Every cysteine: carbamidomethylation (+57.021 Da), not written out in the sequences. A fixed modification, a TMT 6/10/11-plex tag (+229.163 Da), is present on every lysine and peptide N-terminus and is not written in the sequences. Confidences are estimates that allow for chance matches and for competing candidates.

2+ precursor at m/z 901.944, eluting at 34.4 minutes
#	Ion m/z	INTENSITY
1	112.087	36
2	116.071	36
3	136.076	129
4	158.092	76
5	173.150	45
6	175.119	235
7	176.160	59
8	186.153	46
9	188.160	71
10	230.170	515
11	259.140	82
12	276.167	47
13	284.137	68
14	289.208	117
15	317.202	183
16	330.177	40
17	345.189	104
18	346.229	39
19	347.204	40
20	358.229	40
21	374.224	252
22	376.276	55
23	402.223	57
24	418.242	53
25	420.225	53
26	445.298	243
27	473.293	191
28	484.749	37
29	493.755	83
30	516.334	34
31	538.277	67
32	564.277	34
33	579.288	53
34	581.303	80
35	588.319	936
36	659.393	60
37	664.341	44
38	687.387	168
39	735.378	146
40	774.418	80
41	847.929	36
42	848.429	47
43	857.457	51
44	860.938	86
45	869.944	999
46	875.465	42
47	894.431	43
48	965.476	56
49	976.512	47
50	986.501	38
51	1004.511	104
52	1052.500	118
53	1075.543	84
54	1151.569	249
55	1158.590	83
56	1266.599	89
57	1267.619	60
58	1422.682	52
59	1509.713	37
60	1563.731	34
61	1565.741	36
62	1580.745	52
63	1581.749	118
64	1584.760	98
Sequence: SGVDVSTEAM(+15.99)YAATR - secure, 99%
Modified residues: oxidation on M10; Formula: C72[13C]4H124N19[15N]O28S; Calculated mass: 1801.8719 Da; Explained intensity: 79%; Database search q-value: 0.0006; Organism: Mus musculus; Neutral mass: 1801.873 Da; Residues whose order the peaks leave open: none
Peak identities:
112.087 immonium R-17
136.076 immonium Y
158.092 y1-17
175.119 y1
230.170 intact tag
259.140 y2-17
276.167 y2
289.208 a1
317.202 b1
330.177 y3-17
346.229 a2
347.204 y3
374.224 b2
418.242 y4
445.298 a3
473.293 b3
564.277 y5-17
581.303 y5
588.319 b4
659.393 a5
664.341 y6-64
687.387 b5
735.378 y7-64
774.418 b6
857.457 b7-18
869.944 p-64(2+)
875.465 b7
976.512 a8
986.501 b8-18
1004.511 b8
1052.500 y10-64
1075.543 b9
1151.569 y11-64
1158.590 b10-64
1266.599 y12-64
1422.682 y14-64
1509.713 b13-18

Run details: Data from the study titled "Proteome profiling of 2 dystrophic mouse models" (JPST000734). Sample origin: Mus musculus. The proteins had been digested by trypsin. Acquisition: HCD on Q Exactive.